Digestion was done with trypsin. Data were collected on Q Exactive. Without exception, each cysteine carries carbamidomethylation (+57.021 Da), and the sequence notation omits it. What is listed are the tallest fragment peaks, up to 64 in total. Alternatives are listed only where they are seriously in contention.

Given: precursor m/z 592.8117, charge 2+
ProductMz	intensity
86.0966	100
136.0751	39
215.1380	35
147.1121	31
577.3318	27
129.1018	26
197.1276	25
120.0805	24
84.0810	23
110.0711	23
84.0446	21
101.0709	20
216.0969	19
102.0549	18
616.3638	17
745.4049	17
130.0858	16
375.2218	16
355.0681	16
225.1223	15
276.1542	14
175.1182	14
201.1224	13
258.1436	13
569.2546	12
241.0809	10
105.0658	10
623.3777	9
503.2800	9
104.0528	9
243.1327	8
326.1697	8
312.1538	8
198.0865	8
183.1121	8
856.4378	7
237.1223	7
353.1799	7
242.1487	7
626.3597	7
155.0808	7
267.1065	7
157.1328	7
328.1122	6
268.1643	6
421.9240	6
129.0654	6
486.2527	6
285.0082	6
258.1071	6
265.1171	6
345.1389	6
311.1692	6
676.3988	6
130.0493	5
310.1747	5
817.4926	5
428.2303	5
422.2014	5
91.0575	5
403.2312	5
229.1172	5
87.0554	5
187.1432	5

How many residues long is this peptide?
10 residues in total.

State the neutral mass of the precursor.
From (m/z − 1.00728) × 2 we get 1183.609 Da.

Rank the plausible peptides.
#1 (pyro)-QLSQELQVEK | firm, 99%

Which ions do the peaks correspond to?
mz,ion
84.0446,a1
84.0810,imm. K-17
86.0966,imm. L/I
101.0709,imm. Q
102.0549,imm. E
129.1018,y1-18
130.0858,y1-17
147.1121,y1
197.1276,a2
225.1223,b2
258.1436,y2-18
276.1542,y2
312.1538,b3
345.1389,int SQE
375.2218,y3
422.2014,b4-18
428.2303,y7-18^2
486.2527,y4-17
503.2800,y4
569.2546,b5
616.3638,y5
745.4049,y6
856.4378,y7-17

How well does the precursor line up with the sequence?
theoretical_mz=592.8115; error=+0.3 ppm.

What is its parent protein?
Kinectin 1 (KTN1, A0A671USX8), residues 397 to 406.

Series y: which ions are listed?
y1, y2, y3, y4, y5 and y6.

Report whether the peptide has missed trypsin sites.
No.